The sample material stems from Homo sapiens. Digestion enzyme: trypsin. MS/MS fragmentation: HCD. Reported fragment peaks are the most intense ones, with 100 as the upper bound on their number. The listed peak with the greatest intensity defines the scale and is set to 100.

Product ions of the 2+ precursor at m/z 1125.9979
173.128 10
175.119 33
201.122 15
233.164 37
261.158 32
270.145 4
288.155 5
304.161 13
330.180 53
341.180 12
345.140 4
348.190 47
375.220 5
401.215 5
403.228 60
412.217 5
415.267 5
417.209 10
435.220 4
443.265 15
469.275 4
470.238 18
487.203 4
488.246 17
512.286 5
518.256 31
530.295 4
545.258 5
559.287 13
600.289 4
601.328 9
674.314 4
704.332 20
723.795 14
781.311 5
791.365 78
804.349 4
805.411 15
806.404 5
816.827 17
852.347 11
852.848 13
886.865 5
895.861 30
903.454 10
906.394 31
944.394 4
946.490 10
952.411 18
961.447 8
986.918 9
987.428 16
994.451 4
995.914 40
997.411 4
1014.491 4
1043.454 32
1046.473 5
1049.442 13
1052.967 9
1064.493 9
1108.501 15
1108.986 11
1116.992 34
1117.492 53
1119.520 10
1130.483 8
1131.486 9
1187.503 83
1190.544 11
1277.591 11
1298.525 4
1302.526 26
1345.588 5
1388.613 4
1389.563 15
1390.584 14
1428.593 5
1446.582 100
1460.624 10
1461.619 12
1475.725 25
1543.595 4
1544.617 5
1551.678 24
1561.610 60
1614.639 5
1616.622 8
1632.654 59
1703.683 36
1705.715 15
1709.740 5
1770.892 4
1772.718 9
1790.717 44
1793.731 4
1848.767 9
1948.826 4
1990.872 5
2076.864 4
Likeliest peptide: FLSLSAADGSDGSHDSWDVER (prob. 0.99)
Modifications: none
Monoisotopic mass: 2249.9825 Da
Protein: Lysine-specific demethylase 3A (KDM3A, Q9Y4C1)
Residues: 17-37
Observed mass: 2249.981 Da
Residues the ladder does not order: F1-L2
Interpreted peaks: {"175.119": "y1", "304.161": "y2", "403.228": "y3", "518.256": "y4", "704.332": "y5", "791.365": "y6", "906.394": "y7", "1043.454": "y8", "1130.483": "y9", "1187.503": "y10", "1302.526": "y11", "1389.563": "y12", "1446.582": "y13", "723.795": "y13++", "1561.610": "y14", "781.311": "y14++", "1632.654": "y15", "816.827": "y15++", "1703.683": "y16", "852.347": "y16++", "1790.717": "y17", "895.861": "y17++", "952.411": "y18++", "995.914": "y19++", "261.158": "b2", "348.190": "b3", "805.411": "b8", "1064.493": "b11", "1345.588": "b14", "1460.624": "b15", "1848.767": "b18", "2076.864": "b20", "1543.595": "y14-H2O", "1614.639": "y15-H2O", "1772.718": "y17-H2O", "886.865": "y17-H2O++", "986.918": "y19-H2O++", "330.180": "b3-H2O", "443.265": "b4-H2O", "530.295": "b5-H2O", "601.328": "b6-H2O", "1046.473": "b11-H2O", "233.164": "a2", "1116.992": "p-H2O++", "1117.492": "p-NH3++", "173.128": "internal LS-CO", "201.122": "internal LS", "270.145": "internal SLS-H2O", "288.155": "internal SLS", "345.140": "internal SAAD", "852.848": "y16++ 13C", "987.428": "y19-H2O++ 13C", "1131.486": "y9 13C", "1461.619": "b15 13C"}